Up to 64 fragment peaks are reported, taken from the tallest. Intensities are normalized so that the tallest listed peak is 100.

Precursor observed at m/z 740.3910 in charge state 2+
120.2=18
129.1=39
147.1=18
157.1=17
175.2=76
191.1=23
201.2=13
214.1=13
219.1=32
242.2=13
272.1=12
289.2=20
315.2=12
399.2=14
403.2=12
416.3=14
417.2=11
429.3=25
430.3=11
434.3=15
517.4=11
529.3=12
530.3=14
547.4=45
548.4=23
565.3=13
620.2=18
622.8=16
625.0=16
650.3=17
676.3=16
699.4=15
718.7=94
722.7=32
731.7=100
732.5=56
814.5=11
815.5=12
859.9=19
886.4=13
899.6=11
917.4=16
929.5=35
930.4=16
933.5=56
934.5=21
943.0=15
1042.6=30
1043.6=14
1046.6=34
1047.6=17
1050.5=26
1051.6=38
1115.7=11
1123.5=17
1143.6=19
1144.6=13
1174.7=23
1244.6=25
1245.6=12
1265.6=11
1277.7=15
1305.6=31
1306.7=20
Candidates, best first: {"FATTLRNEIQMR": "99%"}
PTMs: none
Chemical formula: C63H106N20O19S
Mass error: +0.7 ppm
Explained intensity: 51%
Backbone bonds with an ion: 6 of 11
Species: Mus musculus
Precursor neutral mass: 1478.767 Da
Stretches of unproven order: F1-A2, T3-N7
Identified fragments: [(157.1, "y1-18"), (175.2, "y1"), (191.1, "a2"), (201.2, "b2-18"), (219.1, "b2"), (289.2, "y2-17"), (403.2, "b4-18"), (416.3, "y3-18"), (434.3, "y3"), (529.3, "y4-18"), (530.3, "y4-17 or y8^2"), (547.4, "y4"), (676.3, "y5"), (731.7, "prec-18^2"), (929.5, "y7-17"), (930.4, "y7-17 M+1"), (933.5, "b8"), (934.5, "b8 M+1"), (1042.6, "y8-17"), (1043.6, "y8-17 M+1"), (1046.6, "b9"), (1047.6, "b9 M+1"), (1174.7, "b10"), (1244.6, "y10-17"), (1245.6, "y10-17 M+1"), (1277.7, "a11"), (1305.6, "b11"), (1306.7, "b11 M+1")]

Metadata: The sample material stems from Mus musculus. Conditions of this sample: strain: TX1072 female embryonic stem cell line or derived clone; material: embryonic stem cell nuclear extract; extract: anti-FLAG immunoprecipitation, on-bead digest. The peptides come from proteins digested with trypsin. Tandem mass spectra were obtained on Orbitrap Fusion by means of HCD fragmentation. Fragment m/z values are accurate only to about 0.5.